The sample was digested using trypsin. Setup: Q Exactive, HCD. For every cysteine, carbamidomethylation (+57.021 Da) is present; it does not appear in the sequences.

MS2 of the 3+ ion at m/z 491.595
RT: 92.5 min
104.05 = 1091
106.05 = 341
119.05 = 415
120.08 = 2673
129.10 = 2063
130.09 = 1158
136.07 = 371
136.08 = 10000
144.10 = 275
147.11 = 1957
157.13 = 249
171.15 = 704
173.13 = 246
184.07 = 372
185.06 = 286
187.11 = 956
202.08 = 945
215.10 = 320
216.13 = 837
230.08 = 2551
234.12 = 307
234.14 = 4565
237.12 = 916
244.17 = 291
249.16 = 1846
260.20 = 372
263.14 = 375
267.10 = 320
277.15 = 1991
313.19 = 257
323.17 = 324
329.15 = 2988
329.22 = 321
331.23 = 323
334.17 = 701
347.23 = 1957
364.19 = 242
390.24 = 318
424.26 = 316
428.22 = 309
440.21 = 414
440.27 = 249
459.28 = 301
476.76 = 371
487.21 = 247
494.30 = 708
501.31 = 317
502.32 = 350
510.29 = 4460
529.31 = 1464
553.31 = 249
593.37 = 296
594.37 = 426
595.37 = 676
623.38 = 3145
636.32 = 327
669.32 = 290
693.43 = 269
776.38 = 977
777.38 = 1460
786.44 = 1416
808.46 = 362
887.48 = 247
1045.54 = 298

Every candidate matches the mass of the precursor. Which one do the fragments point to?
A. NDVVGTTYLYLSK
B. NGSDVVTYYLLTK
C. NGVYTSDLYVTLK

Best fit: A
Matched b and y fragment ions: 10 for A, 1 for B and 3 for C.

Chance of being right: 99%
Fragment annotation: 136.08 [imm Y], 234.14 [y2], 510.29 [y4], 623.38 [y5], 329.15 [b3], 230.08 [b2], 129.10 [y1-H2O], 277.15 [int(YL)], 147.11 [y1], 347.23 [y3], 249.16 [int(YL-CO)], 786.44 [y6], 130.09 [y1-NH3], 187.11 [int(DV-CO)], 202.08 [a2], 216.13 [y2-H2O], 215.10 [int(DV)], 390.24 [int(LYL)], 428.22 [b4], 669.32 [b7-H2O], 887.48 [y7], 364.19 [int(YLS)]